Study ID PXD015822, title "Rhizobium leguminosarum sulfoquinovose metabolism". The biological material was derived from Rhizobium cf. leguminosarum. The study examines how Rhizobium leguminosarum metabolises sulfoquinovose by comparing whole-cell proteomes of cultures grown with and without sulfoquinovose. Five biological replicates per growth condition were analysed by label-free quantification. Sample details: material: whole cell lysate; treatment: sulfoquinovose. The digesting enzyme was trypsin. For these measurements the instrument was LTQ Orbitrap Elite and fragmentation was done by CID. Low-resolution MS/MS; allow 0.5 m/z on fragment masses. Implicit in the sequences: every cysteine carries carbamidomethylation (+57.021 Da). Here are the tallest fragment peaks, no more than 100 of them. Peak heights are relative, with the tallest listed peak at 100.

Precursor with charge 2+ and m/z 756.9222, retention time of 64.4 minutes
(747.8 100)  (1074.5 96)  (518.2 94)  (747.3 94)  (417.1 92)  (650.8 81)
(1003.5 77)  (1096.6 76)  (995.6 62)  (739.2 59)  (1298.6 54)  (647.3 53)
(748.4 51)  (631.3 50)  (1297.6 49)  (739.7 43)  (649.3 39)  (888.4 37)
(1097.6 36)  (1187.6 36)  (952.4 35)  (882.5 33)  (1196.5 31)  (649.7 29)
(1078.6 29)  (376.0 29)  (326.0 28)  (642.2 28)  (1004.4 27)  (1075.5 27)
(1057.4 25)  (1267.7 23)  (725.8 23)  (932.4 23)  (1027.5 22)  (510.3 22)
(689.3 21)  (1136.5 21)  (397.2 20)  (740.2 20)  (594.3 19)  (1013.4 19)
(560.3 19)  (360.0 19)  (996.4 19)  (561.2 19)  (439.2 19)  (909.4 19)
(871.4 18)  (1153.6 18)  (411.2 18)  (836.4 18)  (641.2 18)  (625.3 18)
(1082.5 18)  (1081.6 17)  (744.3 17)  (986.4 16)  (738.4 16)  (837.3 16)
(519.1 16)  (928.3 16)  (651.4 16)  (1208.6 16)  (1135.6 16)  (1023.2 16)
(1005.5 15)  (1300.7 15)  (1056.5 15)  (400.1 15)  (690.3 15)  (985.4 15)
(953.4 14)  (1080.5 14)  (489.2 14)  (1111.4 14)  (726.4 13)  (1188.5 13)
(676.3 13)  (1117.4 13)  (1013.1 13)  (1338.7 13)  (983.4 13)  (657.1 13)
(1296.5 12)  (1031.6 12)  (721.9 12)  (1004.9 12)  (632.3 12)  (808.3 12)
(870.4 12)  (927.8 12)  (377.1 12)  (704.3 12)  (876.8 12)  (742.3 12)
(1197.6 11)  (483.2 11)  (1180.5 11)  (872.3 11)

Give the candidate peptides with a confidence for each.
VILLADEQLTGNAR (confident, 99%)

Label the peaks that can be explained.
{"360.0": "y3", "417.1": "y4", "439.2": "b4", "510.3": "b5", "518.2": "y5", "519.1": "y5 13C", "594.3": "y11++", "625.3": "b6", "631.3": "y6", "632.3": "y6 13C", "650.8": "y12++", "742.3": "y7-NH3", "747.8": "precursor-H2O++", "870.4": "y8-H2O", "871.4": "y8-NH3", "872.3": "y8-NH3 13C", "882.5": "b8", "888.4": "y8", "986.4": "y9-NH3", "995.6": "b9", "996.4": "b9 13C", "1003.5": "y9", "1004.4": "y9 13C", "1074.5": "y10", "1075.5": "y10 13C", "1078.6": "b10-H2O", "1096.6": "b10", "1097.6": "b10 13C", "1135.6": "b11-H2O", "1153.6": "b11", "1187.6": "y11", "1188.5": "y11 13C", "1267.7": "b12", "1300.7": "y12", "1338.7": "b13"}

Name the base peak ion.
At m/z 747.8 the ion is precursor-H2O++, which denotes the whole peptide after loss of water.

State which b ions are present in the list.
b4, b5, b6, b8, b9, b10, b11, b12 and b13.

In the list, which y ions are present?
y3, y4, y5, y6, y8, y9, y10, y11 and y12.